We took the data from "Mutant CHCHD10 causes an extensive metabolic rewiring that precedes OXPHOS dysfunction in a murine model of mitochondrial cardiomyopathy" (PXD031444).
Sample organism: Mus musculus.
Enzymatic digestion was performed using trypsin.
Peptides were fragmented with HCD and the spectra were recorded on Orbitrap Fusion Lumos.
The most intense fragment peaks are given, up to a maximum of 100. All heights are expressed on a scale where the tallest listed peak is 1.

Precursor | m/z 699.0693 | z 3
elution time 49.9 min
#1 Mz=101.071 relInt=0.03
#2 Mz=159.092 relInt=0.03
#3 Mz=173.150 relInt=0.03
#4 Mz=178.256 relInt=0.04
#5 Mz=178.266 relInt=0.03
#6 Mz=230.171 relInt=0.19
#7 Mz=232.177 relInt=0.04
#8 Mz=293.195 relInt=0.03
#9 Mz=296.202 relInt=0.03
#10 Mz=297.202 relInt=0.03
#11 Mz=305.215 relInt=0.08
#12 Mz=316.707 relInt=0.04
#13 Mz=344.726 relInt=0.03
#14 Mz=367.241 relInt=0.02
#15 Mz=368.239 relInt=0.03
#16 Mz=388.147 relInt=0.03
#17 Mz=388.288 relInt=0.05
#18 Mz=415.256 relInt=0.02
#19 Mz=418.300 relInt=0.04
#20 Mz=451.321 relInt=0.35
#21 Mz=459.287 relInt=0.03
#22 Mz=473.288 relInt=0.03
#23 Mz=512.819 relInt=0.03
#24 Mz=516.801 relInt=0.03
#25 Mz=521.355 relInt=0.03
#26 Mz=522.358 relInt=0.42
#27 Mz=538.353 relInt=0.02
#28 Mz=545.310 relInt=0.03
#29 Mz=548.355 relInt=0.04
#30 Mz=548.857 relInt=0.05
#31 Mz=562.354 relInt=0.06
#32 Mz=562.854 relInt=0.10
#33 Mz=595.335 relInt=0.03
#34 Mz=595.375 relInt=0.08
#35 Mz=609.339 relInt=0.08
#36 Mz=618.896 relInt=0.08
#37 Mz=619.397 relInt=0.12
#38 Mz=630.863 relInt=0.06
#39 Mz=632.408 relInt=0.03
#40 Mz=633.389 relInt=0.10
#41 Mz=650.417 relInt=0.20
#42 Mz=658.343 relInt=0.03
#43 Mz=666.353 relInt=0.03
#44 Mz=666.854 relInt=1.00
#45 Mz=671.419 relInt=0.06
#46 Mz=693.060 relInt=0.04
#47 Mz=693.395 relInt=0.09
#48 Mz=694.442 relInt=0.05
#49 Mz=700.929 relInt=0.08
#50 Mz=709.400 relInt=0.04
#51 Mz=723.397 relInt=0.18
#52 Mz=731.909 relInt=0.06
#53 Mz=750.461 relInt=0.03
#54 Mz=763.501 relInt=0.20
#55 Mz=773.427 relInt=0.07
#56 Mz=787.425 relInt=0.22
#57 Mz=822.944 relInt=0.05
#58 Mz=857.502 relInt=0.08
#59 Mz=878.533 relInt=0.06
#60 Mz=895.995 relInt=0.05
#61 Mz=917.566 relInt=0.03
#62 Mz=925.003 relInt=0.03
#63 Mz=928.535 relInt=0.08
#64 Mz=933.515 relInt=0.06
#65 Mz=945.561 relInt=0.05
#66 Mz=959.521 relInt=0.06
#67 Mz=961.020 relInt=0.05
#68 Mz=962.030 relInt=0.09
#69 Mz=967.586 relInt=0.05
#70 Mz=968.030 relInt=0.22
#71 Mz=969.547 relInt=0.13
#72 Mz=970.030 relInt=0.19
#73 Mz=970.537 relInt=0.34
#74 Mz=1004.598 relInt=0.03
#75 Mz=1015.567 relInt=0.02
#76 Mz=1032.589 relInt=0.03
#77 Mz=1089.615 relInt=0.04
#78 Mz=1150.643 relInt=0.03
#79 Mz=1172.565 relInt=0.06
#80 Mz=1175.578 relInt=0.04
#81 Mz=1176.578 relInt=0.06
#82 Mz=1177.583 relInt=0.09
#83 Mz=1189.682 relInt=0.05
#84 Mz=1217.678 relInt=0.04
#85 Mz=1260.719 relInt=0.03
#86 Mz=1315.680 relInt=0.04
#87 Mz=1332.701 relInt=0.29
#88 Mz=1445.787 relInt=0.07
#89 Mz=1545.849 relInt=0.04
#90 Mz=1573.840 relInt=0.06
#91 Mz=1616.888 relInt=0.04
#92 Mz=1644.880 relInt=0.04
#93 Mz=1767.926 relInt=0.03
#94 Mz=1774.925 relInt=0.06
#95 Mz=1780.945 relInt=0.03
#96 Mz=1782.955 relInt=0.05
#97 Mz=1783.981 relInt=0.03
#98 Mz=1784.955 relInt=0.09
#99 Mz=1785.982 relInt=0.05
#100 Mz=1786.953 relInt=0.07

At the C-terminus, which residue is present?
Lysine, symbol K.

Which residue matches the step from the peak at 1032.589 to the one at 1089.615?
It works out to 57.026, which fits glycine (G) (residue mass 57.021).

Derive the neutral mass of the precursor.
Multiplying (m/z − 1.00728) by 3 gives a neutral mass of 2094.186 Da.

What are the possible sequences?
[TMTpro]-LRNWASGQDLQAK[TMTpro] (99%)

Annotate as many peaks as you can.
101.071: imm Q
159.092: imm W
305.215: cleaved tag
344.726: b3++
388.147: int(SGQD)
418.300: b1
451.321: y1
473.288: b5++
516.801: b6++
522.358: y2
545.310: b7++
609.339: b8++
632.408: y3-H2O
633.389: y3-NH3
650.417: y3
658.343: b9-NH3++
666.854: b9++
671.419: b3-NH3
693.060: p-H2O+++
693.395: p-NH3+++
723.397: b10++
763.501: y4
787.425: b11++
822.944: b12++
857.502: b4-NH3
878.533: y5
917.566: a5
928.535: b5-NH3
945.561: b5
1004.598: a6
1015.567: b6-NH3
1032.589: b6
1089.615: b7
1150.643: y8
1189.682: a8
1217.678: b8
1315.680: b9-NH3
1332.701: b9
1445.787: b10
1545.849: a11
1573.840: b11
1616.888: a12
1644.880: b12